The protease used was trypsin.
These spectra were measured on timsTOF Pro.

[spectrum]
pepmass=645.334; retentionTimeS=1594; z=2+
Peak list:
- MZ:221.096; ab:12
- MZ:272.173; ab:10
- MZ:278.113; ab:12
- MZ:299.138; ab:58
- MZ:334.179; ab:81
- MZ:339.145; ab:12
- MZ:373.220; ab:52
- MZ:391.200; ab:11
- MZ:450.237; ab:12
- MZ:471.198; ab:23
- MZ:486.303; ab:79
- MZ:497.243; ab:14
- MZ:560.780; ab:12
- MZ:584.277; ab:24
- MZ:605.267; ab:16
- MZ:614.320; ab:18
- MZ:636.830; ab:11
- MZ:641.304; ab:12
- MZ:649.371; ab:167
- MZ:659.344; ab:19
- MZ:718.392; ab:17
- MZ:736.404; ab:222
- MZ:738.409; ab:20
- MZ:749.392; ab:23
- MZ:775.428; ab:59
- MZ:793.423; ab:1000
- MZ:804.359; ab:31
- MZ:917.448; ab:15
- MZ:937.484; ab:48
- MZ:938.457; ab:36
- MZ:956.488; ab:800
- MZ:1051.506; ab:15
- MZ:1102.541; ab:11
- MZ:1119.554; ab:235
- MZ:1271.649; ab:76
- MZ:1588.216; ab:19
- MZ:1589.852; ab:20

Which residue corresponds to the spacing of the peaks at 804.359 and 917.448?
Gap 113.089: leucine or isoleucine (L/I), residue mass 113.084.

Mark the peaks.
  793.423 y7
  956.488 y8
  1119.554 y9
  736.404 y6
  649.371 y5
  334.179 b3
  486.303 y4
  373.220 y3
  804.359 b7
  718.392 y6-H2O
  917.448 b8
  497.243 b4
  641.304 b6
  1102.541 y9-NH3
  272.173 y2

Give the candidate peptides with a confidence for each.
GLYYGSYITPR (confidence 99%)